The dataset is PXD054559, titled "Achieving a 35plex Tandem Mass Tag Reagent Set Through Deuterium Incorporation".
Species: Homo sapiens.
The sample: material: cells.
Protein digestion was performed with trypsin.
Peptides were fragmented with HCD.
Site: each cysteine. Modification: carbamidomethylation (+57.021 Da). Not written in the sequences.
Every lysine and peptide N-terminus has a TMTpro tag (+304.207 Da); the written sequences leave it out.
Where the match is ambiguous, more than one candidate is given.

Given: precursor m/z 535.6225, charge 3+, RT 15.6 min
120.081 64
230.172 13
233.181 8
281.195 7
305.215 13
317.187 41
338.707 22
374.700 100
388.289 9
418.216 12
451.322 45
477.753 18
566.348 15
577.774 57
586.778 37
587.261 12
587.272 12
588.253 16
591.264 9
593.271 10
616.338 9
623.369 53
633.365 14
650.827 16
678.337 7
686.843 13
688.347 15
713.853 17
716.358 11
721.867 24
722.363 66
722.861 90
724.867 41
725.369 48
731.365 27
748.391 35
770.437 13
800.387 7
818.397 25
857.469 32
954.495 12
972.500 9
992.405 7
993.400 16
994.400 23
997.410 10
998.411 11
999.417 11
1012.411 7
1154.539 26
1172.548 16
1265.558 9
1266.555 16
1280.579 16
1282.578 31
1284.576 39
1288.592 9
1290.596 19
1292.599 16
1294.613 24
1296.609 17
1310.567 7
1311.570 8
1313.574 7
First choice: RGDDSFGDK, high, 99%
Mass error: +0.3 ppm; Intensity explained: 41%; Cleavages seen: 6 of 8; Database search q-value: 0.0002; Organism: Homo sapiens; Observed mass: 1603.846 Da; Order not fixed by the main ion series: R1-D3
Peak labels: 120.081 [imm. F] | 305.215 [cleaved tag] | 317.187 [b3²⁺] | 374.700 [b4²⁺] | 418.216 [b5²⁺] | 451.322 [y1] | 566.348 [y2] | 577.774 [b8²⁺] | 616.338 [b3-NH3] | 623.369 [y3] | 633.365 [b3] | 731.365 [b4-NH3] | 748.391 [b4] | 770.437 [y4] | 818.397 [b5-NH3] | 857.469 [y5] | 954.495 [y6-H2O] | 972.500 [y6] | 1154.539 [b8]